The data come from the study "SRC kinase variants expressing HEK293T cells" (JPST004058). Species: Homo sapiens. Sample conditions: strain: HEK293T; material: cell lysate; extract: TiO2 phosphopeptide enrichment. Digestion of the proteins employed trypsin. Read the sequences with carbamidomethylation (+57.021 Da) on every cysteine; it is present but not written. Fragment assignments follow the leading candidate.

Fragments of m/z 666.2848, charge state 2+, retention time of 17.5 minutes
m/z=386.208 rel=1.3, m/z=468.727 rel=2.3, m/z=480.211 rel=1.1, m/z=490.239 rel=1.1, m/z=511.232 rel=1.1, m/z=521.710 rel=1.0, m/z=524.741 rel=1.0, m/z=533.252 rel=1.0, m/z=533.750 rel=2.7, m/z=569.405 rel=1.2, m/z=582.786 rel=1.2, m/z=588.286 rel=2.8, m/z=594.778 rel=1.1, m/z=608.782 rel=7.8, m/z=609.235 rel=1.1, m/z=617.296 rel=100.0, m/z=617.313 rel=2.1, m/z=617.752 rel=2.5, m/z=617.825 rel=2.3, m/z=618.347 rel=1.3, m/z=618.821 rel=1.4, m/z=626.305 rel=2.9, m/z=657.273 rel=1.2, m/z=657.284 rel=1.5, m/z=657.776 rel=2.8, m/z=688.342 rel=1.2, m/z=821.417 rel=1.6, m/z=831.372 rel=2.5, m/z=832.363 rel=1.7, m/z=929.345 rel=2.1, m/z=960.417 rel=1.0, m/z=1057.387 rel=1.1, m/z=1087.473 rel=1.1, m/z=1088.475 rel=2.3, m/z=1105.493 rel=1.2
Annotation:
821.417	y6
468.727	y7^2
533.252	y8^2
582.786	y9^2
929.345	b7
1057.387	b8
386.208	y3-NH3
524.741	y8-NH3^2
831.372	b7-H3PO4
480.211	b8-H3PO4^2
1087.473	b9-H3PO4
617.296	p-H3PO4^2
657.284	p-H2O^2
657.776	p-NH3^2
Top hit: S[Phospho]VEDRFDQQK - confident
PTMs: phosphorylation on S1; Bonds covered: 6 of 9; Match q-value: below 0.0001; Protein match: Desmoplakin (DSP, P15924); Residues: 1127-1136; Order not fixed by the main ion series: R5-D7, Q9-K10